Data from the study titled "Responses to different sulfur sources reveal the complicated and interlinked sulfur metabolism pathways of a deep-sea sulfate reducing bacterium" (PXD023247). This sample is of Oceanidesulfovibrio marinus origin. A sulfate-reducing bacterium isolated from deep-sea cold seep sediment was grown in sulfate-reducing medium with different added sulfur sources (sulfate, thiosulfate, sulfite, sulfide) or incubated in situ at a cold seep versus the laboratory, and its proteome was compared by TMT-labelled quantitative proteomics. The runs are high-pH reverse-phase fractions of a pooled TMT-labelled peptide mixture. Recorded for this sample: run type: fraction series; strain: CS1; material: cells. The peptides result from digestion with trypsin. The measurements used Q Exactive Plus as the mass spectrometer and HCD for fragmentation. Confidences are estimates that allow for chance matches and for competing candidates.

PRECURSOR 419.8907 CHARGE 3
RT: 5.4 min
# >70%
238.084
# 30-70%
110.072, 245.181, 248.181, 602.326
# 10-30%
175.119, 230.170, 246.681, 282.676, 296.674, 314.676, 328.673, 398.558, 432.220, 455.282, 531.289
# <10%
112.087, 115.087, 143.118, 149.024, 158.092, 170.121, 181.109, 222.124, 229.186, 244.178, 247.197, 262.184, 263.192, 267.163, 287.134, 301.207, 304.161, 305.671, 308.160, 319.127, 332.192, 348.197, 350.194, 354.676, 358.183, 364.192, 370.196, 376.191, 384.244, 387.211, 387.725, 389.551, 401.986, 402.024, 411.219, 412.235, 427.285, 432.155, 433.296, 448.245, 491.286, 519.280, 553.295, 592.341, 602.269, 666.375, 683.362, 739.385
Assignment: [+229.1629]-AM[+15.9949]AHAVQER
Match confidence: 99%
Mods: a TMT 6/10/11-plex tag on the N-terminus and oxidation on M2
Theoretical neutral mass: 1256.6498 Da
Precursor mass error: +0.3 ppm
Intensity explained: 42%
Taxon: Oceanidesulfovibrio marinus
Stretches of unproven order: none
Peak labels:
110.07: immonium H
602.33: y5
398.56: p-CH4SO+++
455.28: b3-CH4SO
531.29: y4
175.12: y1
230.17: tag ion
328.67: b4++
432.22: y3
519.28: b3
370.20: y6++
448.25: b2
301.21: b1
364.19: b5++
158.09: y1-NH3
491.29: a3
384.24: b2-CH4SO
112.09: immonium R-NH3
739.39: y6
304.16: y2
592.34: b4-CH4SO
287.13: y2-NH3